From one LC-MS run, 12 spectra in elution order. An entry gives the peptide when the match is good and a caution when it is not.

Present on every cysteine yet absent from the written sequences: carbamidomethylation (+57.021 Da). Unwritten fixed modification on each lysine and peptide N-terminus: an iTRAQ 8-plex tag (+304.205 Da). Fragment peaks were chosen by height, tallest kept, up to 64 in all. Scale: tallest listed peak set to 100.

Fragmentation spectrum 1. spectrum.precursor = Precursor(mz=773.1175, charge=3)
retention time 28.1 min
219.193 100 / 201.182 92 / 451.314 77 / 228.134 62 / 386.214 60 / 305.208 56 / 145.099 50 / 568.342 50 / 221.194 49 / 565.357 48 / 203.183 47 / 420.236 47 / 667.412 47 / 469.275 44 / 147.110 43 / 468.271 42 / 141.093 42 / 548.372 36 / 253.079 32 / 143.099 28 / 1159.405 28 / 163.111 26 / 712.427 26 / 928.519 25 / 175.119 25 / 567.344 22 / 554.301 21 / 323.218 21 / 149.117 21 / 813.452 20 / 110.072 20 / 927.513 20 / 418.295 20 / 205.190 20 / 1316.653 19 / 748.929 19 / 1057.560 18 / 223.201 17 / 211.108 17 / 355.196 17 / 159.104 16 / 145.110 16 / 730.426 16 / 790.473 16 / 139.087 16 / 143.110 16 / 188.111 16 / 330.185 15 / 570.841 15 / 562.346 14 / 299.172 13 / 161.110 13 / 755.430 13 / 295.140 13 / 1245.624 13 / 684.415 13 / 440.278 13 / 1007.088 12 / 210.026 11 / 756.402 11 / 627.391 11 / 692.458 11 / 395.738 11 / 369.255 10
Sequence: KSQTSLNEELQK
Chance of being right: 90%
Molecular formula: C79[13C]21H173N26[15N]3O32
Matched intensity: 11%
Source protein: nicotinamidase (C7M84_000007, A0A423TXX2)
Taxon: Penaeus vannamei
Ion assignments:
451.314  y1
692.458  y3
369.255  b1^2
570.841  b5^2
627.391  b6^2
684.415  b7^2
748.929  b8^2
813.452  b9^2
562.346  y2-NH3

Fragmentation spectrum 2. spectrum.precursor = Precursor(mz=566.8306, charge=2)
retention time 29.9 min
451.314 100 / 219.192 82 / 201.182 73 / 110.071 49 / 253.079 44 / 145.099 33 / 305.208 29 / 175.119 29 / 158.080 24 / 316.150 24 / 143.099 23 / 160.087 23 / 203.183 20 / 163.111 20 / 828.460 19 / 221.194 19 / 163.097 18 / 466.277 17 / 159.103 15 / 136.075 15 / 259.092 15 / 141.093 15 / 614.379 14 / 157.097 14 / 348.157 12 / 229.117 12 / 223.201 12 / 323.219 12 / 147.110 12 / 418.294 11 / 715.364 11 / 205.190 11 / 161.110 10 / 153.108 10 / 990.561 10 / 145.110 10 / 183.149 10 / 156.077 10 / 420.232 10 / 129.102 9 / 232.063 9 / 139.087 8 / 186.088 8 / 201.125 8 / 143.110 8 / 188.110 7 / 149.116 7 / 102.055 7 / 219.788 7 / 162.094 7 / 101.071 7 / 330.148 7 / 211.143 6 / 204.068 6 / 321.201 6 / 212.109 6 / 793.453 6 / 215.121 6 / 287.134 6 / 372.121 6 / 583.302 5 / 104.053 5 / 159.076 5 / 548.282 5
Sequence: LANFAHR
Chance of being right: 75%
Ion assignments:
175.119  y1
715.364  y6
418.294  b1
110.071  imm H

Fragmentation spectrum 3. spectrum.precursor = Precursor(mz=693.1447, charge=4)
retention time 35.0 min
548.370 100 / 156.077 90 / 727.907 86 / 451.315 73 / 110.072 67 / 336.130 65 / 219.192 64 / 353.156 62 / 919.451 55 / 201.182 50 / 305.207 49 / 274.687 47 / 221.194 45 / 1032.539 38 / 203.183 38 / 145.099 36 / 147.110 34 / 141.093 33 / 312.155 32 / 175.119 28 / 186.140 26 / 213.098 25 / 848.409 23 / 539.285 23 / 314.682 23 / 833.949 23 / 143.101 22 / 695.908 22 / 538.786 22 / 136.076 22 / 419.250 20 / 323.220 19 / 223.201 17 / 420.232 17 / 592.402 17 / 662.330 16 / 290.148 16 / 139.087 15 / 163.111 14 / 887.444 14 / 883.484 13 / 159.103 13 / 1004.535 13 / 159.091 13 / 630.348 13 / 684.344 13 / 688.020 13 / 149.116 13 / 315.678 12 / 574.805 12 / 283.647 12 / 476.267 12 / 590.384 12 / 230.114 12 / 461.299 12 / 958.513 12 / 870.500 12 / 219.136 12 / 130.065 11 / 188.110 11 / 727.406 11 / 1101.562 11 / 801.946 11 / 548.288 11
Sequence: NM[Oxidation]VDELKPDVITQNPK
Chance of being right: 90%
Molecular formula: C100[13C]21H205N30[15N]3O37S
Matched intensity: 23%
Ion assignments:
451.315  y1
548.370  y2
274.687  y2^2
419.250  b1
727.907  b7^2
833.949  b9^2
883.484  b10^2
548.288  b2-H2O
958.513  b6-CH4SO
312.155  int. PDV

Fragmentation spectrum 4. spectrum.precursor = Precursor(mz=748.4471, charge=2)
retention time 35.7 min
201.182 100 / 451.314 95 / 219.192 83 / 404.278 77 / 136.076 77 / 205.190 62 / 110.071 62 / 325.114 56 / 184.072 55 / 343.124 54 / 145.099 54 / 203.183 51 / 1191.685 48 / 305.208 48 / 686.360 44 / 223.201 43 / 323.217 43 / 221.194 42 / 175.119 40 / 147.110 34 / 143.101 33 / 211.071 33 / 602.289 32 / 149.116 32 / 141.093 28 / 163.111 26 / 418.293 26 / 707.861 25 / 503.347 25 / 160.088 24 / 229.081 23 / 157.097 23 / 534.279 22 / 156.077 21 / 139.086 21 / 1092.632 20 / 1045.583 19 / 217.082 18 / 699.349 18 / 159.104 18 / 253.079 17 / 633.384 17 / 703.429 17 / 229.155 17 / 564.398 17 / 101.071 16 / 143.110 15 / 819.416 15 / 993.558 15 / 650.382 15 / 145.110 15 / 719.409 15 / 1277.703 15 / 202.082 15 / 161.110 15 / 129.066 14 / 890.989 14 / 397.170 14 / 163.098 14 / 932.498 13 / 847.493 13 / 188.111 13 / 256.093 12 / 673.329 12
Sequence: VVAELNDK
Chance of being right: 90%
Molecular formula: C52[13C]14H114N16[15N]2O20
Matched intensity: 13%
Source protein: Dihydrofolate reductase-like (C7M84_017777, A0A3R7NEV1)
Taxon: Penaeus vannamei
Ion assignments:
451.314  y1
993.558  y6
1092.632  y7
404.278  b1
503.347  b2
703.429  b4
1045.583  b7

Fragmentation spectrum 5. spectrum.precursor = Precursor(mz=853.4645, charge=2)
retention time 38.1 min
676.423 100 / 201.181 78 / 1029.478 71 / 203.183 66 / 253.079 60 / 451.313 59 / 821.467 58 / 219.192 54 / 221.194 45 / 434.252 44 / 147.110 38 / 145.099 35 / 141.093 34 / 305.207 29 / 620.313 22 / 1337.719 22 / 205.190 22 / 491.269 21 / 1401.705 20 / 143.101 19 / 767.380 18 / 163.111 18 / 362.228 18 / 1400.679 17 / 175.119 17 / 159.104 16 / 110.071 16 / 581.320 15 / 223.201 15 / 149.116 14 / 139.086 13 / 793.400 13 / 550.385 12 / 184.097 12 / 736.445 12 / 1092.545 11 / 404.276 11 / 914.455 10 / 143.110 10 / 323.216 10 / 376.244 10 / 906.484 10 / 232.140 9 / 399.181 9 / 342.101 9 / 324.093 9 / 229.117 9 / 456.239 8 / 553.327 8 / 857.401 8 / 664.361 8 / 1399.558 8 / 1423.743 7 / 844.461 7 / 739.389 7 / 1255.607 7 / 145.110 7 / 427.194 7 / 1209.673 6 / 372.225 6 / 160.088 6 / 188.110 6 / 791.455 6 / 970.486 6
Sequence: EFM[Oxidation]ELGEVK
Chance of being right: 90%
Molecular formula: C62[13C]14H124N16[15N]2O23S
Matched intensity: 20%
Source protein: Putative la protein-like (C7M84_008248, A0A3R7R0A4)
Taxon: Penaeus vannamei
Ion assignments:
451.313  y1
550.385  y2
736.445  y4
434.252  b1
581.320  b2
857.401  b4
970.486  b5
1255.607  b8
664.361  b3-CH4SO
793.400  b4-CH4SO
906.484  b5-CH4SO
1092.545  b7-CH4SO
553.327  a2
821.467  parent-CH4SO^2
844.461  parent-H2O^2

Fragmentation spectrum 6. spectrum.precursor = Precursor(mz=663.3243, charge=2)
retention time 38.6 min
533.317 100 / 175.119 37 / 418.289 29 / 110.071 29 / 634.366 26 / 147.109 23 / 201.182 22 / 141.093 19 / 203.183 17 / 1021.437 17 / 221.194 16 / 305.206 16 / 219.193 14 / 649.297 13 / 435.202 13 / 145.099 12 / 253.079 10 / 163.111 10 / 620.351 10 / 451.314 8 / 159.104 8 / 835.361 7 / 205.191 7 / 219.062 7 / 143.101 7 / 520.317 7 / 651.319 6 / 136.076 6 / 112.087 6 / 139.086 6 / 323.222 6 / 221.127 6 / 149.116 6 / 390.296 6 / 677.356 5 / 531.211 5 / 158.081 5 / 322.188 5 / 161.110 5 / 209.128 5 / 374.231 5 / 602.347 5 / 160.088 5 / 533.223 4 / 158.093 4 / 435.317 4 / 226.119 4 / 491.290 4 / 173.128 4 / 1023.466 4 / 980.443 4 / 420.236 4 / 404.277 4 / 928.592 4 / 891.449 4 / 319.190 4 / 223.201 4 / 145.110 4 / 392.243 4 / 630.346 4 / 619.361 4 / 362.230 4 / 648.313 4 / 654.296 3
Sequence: WADVDMER
Chance of being right: 90%
Molecular formula: C50[13C]7H88N15[15N]O18S
Matched intensity: 14%
Source protein: Electron transfer flavoprotein-ubiquinone oxidoreductase (C7M84_007293, A0A423TCR7)
Taxon: Penaeus vannamei
Ion assignments:
175.119  y1
435.202  y3
649.297  y5
835.361  y7
491.290  b1
677.356  b3
891.449  b5
158.093  y1-NH3
112.087  imm R-NH3

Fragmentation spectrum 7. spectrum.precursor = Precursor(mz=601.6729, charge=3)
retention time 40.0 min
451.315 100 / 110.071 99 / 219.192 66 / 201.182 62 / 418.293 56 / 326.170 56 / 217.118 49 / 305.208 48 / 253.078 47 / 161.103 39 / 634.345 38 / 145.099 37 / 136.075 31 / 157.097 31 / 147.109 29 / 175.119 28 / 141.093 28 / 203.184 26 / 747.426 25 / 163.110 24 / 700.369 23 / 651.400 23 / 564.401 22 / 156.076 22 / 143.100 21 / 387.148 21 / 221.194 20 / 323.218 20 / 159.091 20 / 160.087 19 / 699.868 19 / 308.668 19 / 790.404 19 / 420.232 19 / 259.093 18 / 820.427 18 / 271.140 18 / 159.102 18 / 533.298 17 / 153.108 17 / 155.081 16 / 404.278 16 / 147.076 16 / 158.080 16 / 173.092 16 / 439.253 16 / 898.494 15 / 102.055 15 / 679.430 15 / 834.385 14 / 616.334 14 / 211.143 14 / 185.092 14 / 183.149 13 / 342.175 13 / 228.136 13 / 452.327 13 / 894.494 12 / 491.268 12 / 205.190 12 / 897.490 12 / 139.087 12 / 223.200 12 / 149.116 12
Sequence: NNTIFTEDLK
Chance of being right: 90%
Molecular formula: C66[13C]14H131N19[15N]2O25
Matched intensity: 16%
Source protein: Putative pentatricopeptide repeat-containing protein 2, mitochondrial-like (C7M84_000600, A0A3R7MFZ2)
Taxon: Penaeus vannamei
Ion assignments:
451.315  y1
564.401  y2
679.430  y3
533.298  b2
634.345  b3
747.426  b4
894.494  b5
616.334  b3-H2O
102.055  imm E

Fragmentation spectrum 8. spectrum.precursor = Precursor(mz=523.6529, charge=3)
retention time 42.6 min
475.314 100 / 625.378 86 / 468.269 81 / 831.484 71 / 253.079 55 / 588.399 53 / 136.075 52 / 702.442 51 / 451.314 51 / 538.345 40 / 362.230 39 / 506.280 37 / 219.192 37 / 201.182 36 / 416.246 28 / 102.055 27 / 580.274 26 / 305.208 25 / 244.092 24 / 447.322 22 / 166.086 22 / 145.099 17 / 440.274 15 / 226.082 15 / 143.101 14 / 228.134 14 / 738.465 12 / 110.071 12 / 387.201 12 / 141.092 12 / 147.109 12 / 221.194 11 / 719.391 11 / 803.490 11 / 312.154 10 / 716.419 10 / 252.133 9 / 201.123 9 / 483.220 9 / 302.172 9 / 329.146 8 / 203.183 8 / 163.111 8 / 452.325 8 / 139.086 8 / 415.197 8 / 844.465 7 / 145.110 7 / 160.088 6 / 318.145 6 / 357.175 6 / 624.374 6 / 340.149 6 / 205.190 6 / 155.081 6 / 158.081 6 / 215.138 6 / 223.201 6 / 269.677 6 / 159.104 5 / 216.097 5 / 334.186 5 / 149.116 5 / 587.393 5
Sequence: GILNELSSK
Chance of being right: 99%
Molecular formula: C55[13C]14H121N17[15N]2O21
Matched intensity: 45%
Source protein: Peptidase M60 domain-containing protein (C7M84_018877, A0A423SGE8)
Taxon: Penaeus vannamei
Ion assignments:
451.314  y1
538.345  y2
269.677  y2^2
625.378  y3
738.465  y4
362.230  b1
475.314  b2
588.399  b3
702.442  b4
831.484  b5
447.322  a2
803.490  a5
357.175  int. LNE
102.055  imm E
305.208  whole tag

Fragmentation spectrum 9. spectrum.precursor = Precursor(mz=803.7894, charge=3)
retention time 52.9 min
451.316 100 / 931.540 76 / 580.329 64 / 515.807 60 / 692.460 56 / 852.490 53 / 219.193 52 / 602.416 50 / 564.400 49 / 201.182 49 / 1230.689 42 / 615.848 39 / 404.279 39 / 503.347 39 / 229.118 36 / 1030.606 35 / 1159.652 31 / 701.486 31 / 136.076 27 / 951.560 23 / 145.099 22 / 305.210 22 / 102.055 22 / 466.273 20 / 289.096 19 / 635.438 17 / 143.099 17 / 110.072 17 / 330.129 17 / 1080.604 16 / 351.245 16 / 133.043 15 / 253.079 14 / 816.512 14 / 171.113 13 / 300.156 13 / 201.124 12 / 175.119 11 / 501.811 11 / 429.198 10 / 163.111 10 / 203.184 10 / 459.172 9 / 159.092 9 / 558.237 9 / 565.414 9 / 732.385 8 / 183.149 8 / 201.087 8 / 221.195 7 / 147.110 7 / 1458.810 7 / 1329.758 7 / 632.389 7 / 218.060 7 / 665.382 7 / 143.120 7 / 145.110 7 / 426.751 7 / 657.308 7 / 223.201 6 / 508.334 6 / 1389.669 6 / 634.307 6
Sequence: VVVVDDVEAVEVCGALK
Chance of being right: 99%
Molecular formula: C92[13C]14H181N25[15N]2O33S
Matched intensity: 62%
Source protein: Glycerol-3-phosphate dehydrogenase [NAD(+)] (C7M84_016427, A0A3R7PAZ3)
Taxon: Penaeus vannamei
Ion assignments:
451.316  y1
564.400  y2
635.438  y3
692.460  y4
852.490  y5
426.751  y5^2
951.560  y6
1080.604  y7
404.279  b1
503.347  b2
602.416  b3
701.486  b4
816.512  b5
931.540  b6
1030.606  b7
1159.652  b8
1230.689  b9
1329.758  b10
1458.810  b11
171.113  int. AV
201.087  int. EA
201.124  int. VE-CO
218.060  int. CG
229.118  int. VE
289.096  int. CGA
300.156  int. VEA
330.129  int. VDD
429.198  int. VVDD
459.172  int. DDVE
102.055  imm E
133.043  imm C(cam)
305.210  whole tag

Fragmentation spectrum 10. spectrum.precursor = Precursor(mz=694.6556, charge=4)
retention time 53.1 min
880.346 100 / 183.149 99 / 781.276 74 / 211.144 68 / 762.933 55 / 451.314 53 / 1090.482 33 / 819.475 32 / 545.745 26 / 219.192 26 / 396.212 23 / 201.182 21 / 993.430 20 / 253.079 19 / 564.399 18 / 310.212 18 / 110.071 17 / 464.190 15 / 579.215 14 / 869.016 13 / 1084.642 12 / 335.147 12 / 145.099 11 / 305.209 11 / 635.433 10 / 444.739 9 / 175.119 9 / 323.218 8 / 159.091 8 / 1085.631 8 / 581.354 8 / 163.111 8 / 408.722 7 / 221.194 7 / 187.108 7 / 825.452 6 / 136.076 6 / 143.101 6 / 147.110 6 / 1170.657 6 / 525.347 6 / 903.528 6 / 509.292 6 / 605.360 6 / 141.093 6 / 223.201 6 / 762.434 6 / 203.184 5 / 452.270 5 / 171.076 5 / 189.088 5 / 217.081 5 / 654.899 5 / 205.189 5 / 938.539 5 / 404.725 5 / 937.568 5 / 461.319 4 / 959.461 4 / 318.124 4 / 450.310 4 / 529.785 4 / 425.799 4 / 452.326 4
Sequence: KIAQCVTDLVSTSEALK
Chance of being right: 99%
Molecular formula: C100[13C]21H211N30[15N]3O37S
Matched intensity: 22%
Source protein: I/LWEQ domain-containing protein (C7M84_017129, A0A423SL96)
Taxon: Penaeus vannamei
Ion assignments:
451.314  y1
564.399  y2
635.433  y3
425.799  b2^2
461.319  b3^2
525.347  b4^2
605.360  b5^2
654.899  b6^2
762.933  b8^2
819.475  b9^2
869.016  b10^2
903.528  b11-H2O^2
305.209  whole tag

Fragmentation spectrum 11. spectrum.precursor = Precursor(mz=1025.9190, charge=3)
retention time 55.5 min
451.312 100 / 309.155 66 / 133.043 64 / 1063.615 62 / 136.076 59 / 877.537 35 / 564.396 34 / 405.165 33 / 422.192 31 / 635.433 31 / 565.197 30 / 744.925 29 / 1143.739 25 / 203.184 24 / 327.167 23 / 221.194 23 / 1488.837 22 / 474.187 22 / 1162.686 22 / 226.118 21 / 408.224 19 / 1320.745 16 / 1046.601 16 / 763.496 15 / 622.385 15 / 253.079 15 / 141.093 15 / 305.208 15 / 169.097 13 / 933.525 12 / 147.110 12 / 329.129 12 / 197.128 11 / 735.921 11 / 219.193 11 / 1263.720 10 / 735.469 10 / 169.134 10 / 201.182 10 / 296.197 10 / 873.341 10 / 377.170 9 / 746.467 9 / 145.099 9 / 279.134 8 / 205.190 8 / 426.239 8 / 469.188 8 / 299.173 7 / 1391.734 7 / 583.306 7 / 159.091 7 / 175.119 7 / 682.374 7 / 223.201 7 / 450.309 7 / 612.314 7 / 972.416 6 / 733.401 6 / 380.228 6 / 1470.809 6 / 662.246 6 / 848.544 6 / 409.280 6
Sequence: AELDSLLTDEQLSNVPVVILGNK
Chance of being right: 90%
Molecular formula: C122[13C]14H231N33[15N]2O44
Matched intensity: 23%
Source protein: small monomeric GTPase (C7M84_005747, A0A3R7QRM9)
Taxon: Penaeus vannamei
Ion assignments:
451.312  y1
622.385  y3
735.469  y4
848.544  y5
1143.739  y8
733.401  b4
933.525  b6
1046.601  b7
1391.734  b10
1063.615  y17-NH3^2
296.197  int. VPV
409.280  int. PVVI

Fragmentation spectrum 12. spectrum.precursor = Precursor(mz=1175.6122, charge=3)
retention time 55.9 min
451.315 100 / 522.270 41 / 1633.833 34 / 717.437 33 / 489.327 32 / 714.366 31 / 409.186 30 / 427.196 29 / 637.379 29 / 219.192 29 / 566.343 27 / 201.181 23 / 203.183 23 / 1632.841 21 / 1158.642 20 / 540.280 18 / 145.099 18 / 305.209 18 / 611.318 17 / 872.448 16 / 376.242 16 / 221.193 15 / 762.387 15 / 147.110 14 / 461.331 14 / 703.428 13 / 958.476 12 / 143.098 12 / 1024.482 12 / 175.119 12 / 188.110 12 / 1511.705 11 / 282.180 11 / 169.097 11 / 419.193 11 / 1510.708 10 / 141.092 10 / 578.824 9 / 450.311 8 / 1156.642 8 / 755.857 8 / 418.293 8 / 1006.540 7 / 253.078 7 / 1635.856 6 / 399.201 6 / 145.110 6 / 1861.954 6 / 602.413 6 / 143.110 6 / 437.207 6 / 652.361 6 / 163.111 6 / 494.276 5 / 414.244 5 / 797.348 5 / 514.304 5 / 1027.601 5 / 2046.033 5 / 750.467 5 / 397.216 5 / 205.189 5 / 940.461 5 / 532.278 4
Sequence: LIGDPNLEFVAM[Oxidation]PALLPPEVQMDPQWQR
Chance of being right: 90%
Molecular formula: C153[13C]7H250N39[15N]O45S2
Matched intensity: 11%
Ion assignments:
175.119  y1
714.366  y5
1510.708  y12
755.857  y12^2
418.293  b1
703.428  b4
1027.601  b7
1156.642  b8
1511.705  y12+i

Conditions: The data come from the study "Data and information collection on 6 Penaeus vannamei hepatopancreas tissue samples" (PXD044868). The material is from Penaeus vannamei. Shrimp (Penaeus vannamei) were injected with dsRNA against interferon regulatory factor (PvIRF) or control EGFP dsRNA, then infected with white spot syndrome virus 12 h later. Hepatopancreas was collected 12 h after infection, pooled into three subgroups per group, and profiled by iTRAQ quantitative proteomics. Conditions of this sample: material: hepatopancreas; treatment: white spot syndrome virus infection; time: 12 h post infection. The protease here was trypsin. The data come from Q Exactive HF.